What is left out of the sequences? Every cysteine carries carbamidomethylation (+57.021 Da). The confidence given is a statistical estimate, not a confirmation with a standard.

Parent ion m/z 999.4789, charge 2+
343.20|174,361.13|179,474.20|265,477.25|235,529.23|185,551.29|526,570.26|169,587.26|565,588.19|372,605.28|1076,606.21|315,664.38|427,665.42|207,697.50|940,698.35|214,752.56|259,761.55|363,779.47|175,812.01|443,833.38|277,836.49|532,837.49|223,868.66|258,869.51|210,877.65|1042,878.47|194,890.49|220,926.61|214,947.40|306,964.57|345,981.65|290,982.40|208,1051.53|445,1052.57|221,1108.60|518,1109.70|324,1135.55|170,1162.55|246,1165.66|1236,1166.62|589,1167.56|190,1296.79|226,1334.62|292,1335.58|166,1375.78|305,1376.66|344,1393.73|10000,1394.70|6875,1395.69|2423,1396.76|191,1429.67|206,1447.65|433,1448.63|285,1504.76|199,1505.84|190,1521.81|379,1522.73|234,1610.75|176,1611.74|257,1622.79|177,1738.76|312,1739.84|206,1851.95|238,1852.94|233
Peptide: LMMTQPMGGSQGDIYQIK (confident, 99%)
Molecular formula: C85H140N22O27S3 | Monoisotopic mass: 1996.9420 Da | Precursor error: +0.6 ppm | Matched intensity: 82% | Bond coverage: 15 of 17 | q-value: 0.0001 | Observed mass: 1996.943 Da
Peaks accounted for: 551.29 y4, 664.38 y5, 779.47 y6, 836.49 y7, 964.57 y8, 1051.53 y9, 1108.60 y10, 1165.66 y11, 1393.73 y13, 697.50 y13(2+), 1521.81 y14, 1622.79 y15, 812.01 y15(2+), 877.65 y16(2+), 477.25 b4, 605.28 b5, 833.38 b7, 890.49 b8, 947.40 b9, 1162.55 b11, 1334.62 b13, 1447.65 b14, 1610.75 b15, 1738.76 b16, 1851.95 b17, 1375.78 y13-18, 1376.66 y13-17, 1504.76 y14-17, 587.26 b5-18, 1429.67 b14-18, 606.21 b5 iso1, 665.42 y5 iso1, 837.49 y7 iso1, 1052.57 y9 iso1, 1109.70 y10 iso1, 1166.62 y11 iso1, 1335.58 b13 iso1, 1394.70 y13 iso1, 1448.63 b14 iso1, 1505.84 y14-17 iso1, 1522.73 y14 iso1, 1739.84 b16 iso1, 1852.94 b17 iso1

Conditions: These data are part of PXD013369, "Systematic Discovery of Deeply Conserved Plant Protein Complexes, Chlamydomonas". The sample originates from Chlamydomonas reinhardtii. Native lysis (liquid N2 grinding, freeze-thaw, NP40 buffer, sonication) or CelLytic PN nuclear extraction; SEC (BioSep-SEC-s4000) or mixed-bed ion exchange (PolyWAX-PolyWAX-PolyCAT); trypsin digestion (SP3 or in solution); C18 desalting; 75 min topspeed CID LC-MS/MS on Orbitrap Fusion or Fusion Lumos. Proteolytic enzyme: trypsin. These are CID spectra. Fragments were measured at unit resolution, so match them within 0.5 m/z.